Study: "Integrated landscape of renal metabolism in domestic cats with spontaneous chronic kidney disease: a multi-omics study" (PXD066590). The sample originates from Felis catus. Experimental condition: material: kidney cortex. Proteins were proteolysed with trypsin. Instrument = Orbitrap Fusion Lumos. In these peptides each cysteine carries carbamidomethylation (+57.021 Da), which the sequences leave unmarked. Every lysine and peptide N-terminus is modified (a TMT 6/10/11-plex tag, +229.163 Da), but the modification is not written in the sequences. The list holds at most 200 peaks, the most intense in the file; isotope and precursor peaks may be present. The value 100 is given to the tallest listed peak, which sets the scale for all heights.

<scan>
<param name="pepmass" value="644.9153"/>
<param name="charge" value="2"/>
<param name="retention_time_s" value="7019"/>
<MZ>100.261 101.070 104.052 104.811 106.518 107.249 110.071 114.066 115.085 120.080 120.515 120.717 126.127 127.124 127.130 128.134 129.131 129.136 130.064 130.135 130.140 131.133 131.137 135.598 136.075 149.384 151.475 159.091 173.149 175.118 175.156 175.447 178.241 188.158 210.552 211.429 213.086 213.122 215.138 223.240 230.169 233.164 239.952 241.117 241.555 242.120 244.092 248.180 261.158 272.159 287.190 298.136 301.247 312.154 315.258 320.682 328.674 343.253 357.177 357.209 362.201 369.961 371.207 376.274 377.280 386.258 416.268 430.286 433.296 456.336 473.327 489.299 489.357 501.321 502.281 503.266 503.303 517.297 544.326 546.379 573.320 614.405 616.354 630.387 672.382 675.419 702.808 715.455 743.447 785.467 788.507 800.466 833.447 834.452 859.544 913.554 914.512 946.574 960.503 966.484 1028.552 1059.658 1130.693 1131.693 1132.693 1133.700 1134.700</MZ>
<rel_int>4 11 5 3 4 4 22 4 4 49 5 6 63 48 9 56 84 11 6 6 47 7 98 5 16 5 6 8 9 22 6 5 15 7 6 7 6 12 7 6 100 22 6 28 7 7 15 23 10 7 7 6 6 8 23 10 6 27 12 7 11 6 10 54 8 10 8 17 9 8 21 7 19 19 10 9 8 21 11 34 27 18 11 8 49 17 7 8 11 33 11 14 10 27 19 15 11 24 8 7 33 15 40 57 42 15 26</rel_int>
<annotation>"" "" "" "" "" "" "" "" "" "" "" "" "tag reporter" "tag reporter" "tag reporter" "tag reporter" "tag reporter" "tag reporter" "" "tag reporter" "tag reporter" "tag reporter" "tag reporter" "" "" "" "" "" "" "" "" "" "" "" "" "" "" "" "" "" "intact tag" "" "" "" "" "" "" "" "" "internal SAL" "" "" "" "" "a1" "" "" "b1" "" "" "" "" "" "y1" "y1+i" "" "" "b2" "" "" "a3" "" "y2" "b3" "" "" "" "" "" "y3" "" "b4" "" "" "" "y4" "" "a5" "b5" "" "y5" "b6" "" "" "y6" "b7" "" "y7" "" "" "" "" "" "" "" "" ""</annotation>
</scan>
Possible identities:
* LSALEGLK - very high
Error: -0.6 ppm; Explained intensity: 47%; Cleavages seen: 7 of 7; Source protein: TPD52 like 2 (TPD52L2, A0ABI7WT49); Organism: Felis catus; Precursor neutral mass: 1287.816 Da; Specificity: one end was not made by the enzyme; Stretches of unproven order: none